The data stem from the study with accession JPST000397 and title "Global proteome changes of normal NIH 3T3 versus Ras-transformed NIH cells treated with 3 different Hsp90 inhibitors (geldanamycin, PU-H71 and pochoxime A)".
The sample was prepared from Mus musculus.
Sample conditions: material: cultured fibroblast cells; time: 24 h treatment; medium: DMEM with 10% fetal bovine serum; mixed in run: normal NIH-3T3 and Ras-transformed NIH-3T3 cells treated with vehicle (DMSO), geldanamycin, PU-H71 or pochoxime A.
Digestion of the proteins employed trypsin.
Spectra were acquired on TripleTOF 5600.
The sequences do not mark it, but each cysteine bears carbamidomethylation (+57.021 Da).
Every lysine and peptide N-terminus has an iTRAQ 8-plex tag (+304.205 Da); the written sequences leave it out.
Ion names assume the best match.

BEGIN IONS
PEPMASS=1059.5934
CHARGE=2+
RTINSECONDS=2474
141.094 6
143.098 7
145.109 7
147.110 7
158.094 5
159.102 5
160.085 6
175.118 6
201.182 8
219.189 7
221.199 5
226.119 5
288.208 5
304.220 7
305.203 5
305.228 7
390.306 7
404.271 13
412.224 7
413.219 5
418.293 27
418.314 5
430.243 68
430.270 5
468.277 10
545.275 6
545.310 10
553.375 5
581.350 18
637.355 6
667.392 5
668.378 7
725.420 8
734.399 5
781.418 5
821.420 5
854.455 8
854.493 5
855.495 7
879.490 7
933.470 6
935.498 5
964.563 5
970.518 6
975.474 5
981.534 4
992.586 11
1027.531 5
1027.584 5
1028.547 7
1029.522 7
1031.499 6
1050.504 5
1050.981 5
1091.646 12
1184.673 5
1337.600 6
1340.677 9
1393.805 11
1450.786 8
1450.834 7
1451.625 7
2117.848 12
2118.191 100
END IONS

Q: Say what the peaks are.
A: 175.118: y1+ +R, 430.243: y4+ +PSA, 545.275: y5+ +D, 970.518: y9+, 1393.805: y14+, 1450.786: y15+ +G, 418.293: b1+ +L, 581.350: b2+ +Y, 725.420: b4+ +SG, 879.490: b6+ +PG, 992.586: b7+ +I, 1091.646: b8+ +V, 158.094: y1-NH3+, 412.224: y4-H2O+, 413.219: y4-NH3+, 390.306: a1+, 553.375: a2+, 2118.191: precursor+

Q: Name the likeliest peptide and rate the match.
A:
1. LYSGPGIVGNVLVDPSAR, 99%

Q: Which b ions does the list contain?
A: b1, b2, b4, b6, b7 and b8.